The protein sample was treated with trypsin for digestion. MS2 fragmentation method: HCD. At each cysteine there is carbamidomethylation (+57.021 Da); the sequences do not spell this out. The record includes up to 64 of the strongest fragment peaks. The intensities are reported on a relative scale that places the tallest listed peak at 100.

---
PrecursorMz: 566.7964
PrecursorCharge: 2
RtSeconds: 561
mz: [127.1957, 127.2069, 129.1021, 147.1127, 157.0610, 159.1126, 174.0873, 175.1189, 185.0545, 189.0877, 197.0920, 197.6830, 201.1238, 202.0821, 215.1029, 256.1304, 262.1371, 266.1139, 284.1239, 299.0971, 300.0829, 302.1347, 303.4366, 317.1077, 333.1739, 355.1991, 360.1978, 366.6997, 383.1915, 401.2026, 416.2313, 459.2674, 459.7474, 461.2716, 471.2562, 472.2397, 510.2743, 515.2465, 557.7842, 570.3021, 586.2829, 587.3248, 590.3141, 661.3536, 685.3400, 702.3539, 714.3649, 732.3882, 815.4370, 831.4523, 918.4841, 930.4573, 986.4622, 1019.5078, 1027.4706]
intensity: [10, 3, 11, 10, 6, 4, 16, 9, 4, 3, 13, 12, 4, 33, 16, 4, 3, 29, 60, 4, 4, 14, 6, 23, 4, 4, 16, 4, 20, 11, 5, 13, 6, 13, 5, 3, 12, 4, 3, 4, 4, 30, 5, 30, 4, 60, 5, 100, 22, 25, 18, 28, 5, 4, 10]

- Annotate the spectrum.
  129.1021 y(1)-H2O | 147.1127 y(1) | 189.0877 int. TS | 197.0920 b(2)-H2O | 215.1029 b(2) | 262.1371 y(2) | 284.1239 b(3)-H2O | 302.1347 b(3) | 333.1739 y(3) | 366.6997 y(7) 2+ | 383.1915 b(4)-H2O | 401.2026 b(4) | 416.2313 y(8) 2+ | 459.7474 y(9) 2+ | 461.2716 y(4) | 472.2397 b(5) | 510.2743 y(10) 2+ | 557.7842 parent-H2O 2+ | 590.3141 y(5) | 661.3536 y(6) | 732.3882 y(7) | 831.4523 y(8) | 918.4841 y(9)

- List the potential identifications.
  (ac)-ATSVAAEKADK - 0.99

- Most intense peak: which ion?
  Ion: y(7). m/z: 732.3882. Corresponds to the last 7 residues (AAEKADK), charge 1+.

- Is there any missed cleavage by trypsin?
  The missed-cleavage count is 1, with no cut after K8.